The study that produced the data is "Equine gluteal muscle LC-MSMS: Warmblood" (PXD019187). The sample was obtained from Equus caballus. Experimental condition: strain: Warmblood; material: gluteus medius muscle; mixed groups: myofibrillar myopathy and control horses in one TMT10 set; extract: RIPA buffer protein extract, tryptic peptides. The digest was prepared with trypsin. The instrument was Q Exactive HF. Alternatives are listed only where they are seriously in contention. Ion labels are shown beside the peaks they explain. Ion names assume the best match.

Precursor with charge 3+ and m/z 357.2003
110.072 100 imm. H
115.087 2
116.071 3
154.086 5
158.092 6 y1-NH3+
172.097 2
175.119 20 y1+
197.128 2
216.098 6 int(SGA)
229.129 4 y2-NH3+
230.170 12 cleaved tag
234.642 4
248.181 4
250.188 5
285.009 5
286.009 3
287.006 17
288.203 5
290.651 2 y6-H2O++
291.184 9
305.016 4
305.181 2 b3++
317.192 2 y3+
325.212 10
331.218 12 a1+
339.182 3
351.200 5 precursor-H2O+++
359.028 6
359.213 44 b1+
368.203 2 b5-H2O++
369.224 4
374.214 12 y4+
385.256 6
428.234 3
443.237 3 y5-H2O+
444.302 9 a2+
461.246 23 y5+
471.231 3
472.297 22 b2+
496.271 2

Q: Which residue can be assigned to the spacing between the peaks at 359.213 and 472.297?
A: Spacing 113.084 -> leucine or isoleucine (L/I), residue mass 113.084.

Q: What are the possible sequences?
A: [TMT6plex]-ELHSGAAR
Match confidence: 0.99

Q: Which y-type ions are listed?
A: y1, y3, y4 and y5.

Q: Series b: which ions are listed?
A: b1, b2 and b3.